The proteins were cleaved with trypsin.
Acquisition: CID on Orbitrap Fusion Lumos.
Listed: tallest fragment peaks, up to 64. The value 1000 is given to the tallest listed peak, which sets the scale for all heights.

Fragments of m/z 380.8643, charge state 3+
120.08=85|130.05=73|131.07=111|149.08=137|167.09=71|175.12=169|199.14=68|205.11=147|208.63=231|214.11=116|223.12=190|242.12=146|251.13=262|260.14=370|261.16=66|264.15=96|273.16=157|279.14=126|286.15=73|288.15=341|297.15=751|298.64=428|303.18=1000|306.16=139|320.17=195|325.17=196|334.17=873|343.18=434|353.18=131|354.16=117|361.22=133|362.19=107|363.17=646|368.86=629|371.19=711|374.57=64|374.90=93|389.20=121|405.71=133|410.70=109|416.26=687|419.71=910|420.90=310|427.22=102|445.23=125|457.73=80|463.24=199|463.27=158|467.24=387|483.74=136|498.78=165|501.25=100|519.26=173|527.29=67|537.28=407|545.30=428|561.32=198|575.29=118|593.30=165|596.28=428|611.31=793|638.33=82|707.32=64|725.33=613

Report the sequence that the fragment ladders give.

Taking the precursor at m/z 380.8643 with its charge of 3+, we get a neutral mass of 1139.571 Da.

y ions read from the C-terminal end; the starting point is water plus a proton (19.018):
y1 175.12: +156.10 = R
y2 303.18: +128.06 = Q
y3 416.26: +113.08 = L/I
y4 545.30: +129.04 = E
Final y -> MH+: 595.28 = an unread stretch

b-ion series, N-terminus onward, starting at 1.007 (a proton):
b2 320.17: +319.16 = perhaps R + Y (order unknown)
b3 467.24: +147.07 = F
b4 596.28: +129.04 = E
b5 725.33: +129.05 = E
How far from the last b ion to MH+ minus water? 397.24 = an unread stretch

That gives [319.16]FEELQR; these steps do not settle the rest. L = Leu or Ile.

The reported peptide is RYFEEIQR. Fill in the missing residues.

RY accounts for the 319.16 gap (calc. 319.164).
Its calculated mass is 1139.572 Da, and the precursor gives 1139.571.

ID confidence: 0.99
Fragment matches: 175.12: y1, 303.18: y2, 416.26: y3, 208.63: y3^2, 545.30: y4, 273.16: y4^2, 320.17: b2, 467.24: b3, 596.28: b4, 298.64: b4^2, 725.33: b5, 363.17: b5^2, 419.71: b6^2, 483.74: b7^2, 286.15: y2-NH3, 527.29: y4-H2O, 264.15: y4-H2O^2, 707.32: b5-H2O, 354.16: b5-H2O^2, 410.70: b6-H2O^2, 353.18: int EIQ-H2O, 371.19: int EIQ, 120.08: immonium F